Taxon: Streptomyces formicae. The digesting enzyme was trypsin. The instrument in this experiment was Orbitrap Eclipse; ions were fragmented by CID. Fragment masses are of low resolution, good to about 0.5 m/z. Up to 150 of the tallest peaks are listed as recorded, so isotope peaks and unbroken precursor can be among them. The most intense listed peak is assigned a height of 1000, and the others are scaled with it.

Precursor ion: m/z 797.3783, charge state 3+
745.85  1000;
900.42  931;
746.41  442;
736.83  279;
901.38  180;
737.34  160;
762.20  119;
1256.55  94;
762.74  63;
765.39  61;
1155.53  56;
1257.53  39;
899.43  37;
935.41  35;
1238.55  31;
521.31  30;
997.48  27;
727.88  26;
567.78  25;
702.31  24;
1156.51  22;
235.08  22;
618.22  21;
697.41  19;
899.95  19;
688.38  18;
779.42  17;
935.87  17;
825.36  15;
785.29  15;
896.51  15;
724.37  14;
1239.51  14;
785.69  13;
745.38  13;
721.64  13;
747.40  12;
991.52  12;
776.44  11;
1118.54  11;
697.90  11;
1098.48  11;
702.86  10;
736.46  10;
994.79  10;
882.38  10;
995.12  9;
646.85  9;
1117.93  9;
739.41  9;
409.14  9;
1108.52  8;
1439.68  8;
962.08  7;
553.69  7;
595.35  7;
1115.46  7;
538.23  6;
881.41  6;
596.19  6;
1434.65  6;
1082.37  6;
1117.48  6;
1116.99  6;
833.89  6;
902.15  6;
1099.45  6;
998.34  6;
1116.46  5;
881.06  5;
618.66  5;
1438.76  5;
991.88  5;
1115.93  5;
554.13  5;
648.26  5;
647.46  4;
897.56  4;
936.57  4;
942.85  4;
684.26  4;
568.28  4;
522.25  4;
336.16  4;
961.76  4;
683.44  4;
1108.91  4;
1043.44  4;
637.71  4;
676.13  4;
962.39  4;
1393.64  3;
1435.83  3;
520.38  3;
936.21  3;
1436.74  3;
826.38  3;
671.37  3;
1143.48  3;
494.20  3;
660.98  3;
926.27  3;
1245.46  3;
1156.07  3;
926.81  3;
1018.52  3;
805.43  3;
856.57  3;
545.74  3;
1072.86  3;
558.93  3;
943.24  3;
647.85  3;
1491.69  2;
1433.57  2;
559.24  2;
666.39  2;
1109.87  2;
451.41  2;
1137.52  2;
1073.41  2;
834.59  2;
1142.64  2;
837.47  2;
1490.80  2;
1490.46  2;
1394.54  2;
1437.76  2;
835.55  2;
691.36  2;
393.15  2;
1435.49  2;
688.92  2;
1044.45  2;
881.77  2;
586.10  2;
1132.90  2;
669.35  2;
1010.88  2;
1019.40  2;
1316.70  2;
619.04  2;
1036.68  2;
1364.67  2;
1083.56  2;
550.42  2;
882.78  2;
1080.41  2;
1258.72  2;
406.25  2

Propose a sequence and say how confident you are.
[TMTpro]-TDYTDPHTGTTATWEYAR, probability 0.99

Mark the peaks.
y10 (1155.53), y11 (1256.55), y13++ (745.85), y16++ (935.41), b2 (521.31), b5 (900.42), b7++ (567.78), y11-H2O (1238.55), y13-H2O++ (736.83), b2 13C (522.25), b5 13C (901.38), y11-H2O 13C (1239.51), y11 13C (1257.53)

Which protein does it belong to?
Peptidase C39-like domain-containing protein (KY5_1182c, A0A291Q361), residues 78 to 95.

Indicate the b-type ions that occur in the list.
b2, b5 and b7.

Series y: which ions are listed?
y10, y11, y13 and y16.